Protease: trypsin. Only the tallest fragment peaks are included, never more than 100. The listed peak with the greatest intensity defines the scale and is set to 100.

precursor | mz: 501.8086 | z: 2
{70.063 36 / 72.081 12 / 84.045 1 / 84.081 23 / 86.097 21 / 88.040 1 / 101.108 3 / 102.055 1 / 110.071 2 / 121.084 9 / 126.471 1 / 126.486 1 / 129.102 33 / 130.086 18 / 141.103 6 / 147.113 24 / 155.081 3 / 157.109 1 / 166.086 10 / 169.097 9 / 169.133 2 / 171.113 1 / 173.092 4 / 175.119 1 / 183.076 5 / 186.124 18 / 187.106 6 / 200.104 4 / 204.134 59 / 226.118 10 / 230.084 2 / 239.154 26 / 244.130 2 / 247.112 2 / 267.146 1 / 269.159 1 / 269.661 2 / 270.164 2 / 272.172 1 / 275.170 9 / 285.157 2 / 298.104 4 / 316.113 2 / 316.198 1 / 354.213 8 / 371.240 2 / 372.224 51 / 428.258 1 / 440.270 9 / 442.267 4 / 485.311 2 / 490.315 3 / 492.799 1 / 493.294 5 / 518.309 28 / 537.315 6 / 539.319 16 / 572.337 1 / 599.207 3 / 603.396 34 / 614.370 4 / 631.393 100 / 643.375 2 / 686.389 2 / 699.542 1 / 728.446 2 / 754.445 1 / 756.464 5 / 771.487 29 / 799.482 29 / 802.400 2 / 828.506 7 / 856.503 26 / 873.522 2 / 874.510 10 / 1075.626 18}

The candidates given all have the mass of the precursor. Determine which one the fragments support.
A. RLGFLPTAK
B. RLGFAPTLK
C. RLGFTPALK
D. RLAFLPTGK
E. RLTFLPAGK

E, that is, RLTFLPAGK.

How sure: 0.99
Identified fragments: 70.06 [immonium P], 84.08 [immonium K-NH3], 86.10 [immonium L/I], 101.11 [immonium K], 129.10 [y1-H2O], 130.09 [y1-NH3], 141.10 [internal PA-CO], 147.11 [y1], 169.10 [internal PA], 186.12 [y2-H2O], 187.11 [y2-NH3], 204.13 [y2], 226.12 [internal PAG], 275.17 [y3], 316.20 [b5^2+], 354.21 [b3-NH3], 371.24 [b3], 372.22 [y4], 485.31 [y5], 490.32 [a4], 492.80 [parent-H2O^2+], 493.29 [parent-NH3^2+], 518.31 [b4], 603.40 [a5], 614.37 [b5-NH3], 631.39 [b5], 728.45 [b6], 771.49 [a7], 799.48 [b7], 828.51 [a8], 856.50 [b8]